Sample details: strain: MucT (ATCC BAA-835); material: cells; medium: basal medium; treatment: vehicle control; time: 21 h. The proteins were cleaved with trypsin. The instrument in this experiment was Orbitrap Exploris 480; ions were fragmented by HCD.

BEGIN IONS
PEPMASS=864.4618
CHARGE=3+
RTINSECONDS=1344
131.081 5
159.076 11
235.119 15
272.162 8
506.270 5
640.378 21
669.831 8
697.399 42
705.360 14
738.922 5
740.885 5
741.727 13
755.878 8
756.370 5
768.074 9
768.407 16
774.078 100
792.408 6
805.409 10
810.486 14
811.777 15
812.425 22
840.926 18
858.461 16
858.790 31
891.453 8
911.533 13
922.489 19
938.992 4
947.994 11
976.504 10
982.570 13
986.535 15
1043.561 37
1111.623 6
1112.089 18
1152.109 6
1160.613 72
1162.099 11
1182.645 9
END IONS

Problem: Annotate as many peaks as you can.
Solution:
m/z 774.078: y21³⁺
m/z 1160.613: b22²⁺
m/z 697.399: y7
m/z 1043.561: y19²⁺
m/z 858.790: prec-NH3³⁺
m/z 640.378: y6
m/z 922.489: y17²⁺
m/z 840.926: b15²⁺
m/z 1112.089: y20²⁺
m/z 858.461: prec-H2O³⁺
m/z 811.777: y22³⁺
m/z 986.535: y18²⁺
m/z 235.119: int(PH)
m/z 810.486: y8
m/z 705.360: b12²⁺
m/z 982.570: y10
m/z 911.533: y9
m/z 947.994: b17²⁺
m/z 159.076: b2
m/z 805.409: b14²⁺
m/z 976.504: b18²⁺
m/z 1182.645: y12
m/z 891.453: b16²⁺
m/z 272.162: b3
m/z 1152.109: b22-NH3²⁺
m/z 1111.623: y11
m/z 506.270: b5
m/z 740.885: b13²⁺
m/z 131.081: a2
m/z 938.992: b17-H2O²⁺

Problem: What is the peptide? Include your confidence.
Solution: {"SALPHNKTQRFEAEATLGPLASPR": 0.99}